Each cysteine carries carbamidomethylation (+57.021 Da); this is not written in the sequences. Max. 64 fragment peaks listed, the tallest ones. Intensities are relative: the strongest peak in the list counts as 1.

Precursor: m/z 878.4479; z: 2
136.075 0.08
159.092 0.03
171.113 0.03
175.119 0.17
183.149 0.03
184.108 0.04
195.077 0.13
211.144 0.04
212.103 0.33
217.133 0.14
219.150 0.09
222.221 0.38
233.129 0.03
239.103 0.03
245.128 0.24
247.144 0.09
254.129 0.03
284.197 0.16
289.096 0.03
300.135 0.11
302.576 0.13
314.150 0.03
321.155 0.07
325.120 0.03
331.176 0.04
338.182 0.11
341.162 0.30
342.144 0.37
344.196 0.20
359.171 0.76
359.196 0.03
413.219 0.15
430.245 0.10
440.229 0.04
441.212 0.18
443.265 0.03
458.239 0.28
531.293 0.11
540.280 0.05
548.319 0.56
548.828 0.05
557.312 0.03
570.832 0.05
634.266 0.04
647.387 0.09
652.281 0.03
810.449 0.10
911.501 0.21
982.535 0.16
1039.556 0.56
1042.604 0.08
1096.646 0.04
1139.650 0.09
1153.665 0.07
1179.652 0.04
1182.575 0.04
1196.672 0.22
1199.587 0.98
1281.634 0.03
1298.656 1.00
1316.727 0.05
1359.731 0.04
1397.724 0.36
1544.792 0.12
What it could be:
#1 NPFVVCGATYVPIYR (prob. 99%)
Calculated mass: 1754.8814 Da
Error: -0.1 ppm
Share of listed intensity explained: 81%
Bonds covered: 12 of 14
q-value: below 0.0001
Measured neutral mass: 1754.881 Da
Assignments:
mz,ion
175.119,y1
338.182,y2
548.319,y4
647.387,y5
810.449,y6
911.501,y7
982.535,y8
1039.556,y9
1199.587,y10
1298.656,y11
1397.724,y12
1544.792,y13
212.103,b2
359.171,b3
458.239,b4
557.312,b5
321.155,y2-17
531.293,y4-17
1281.634,y11-17
195.077,b2-17
341.162,b3-18
342.144,b3-17
440.229,b4-18
441.212,b4-17
540.280,b5-17
184.108,a2
331.176,a3
430.245,a4
183.149,int(PI-28)
211.144,int(PI)
217.133,int(PF-28)
219.150,int(FV-28)
245.128,int(PF)
247.144,int(FV)
289.096,int(CGA)
344.196,int(PFV)
443.265,int(PFVV)
136.075,immonium Y

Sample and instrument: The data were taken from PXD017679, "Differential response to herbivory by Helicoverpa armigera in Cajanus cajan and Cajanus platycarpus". Species sampled: Cajanus cajan. Sample conditions: material: leaf. Proteolytic enzyme: trypsin. Instrument used: Q Exactive HF.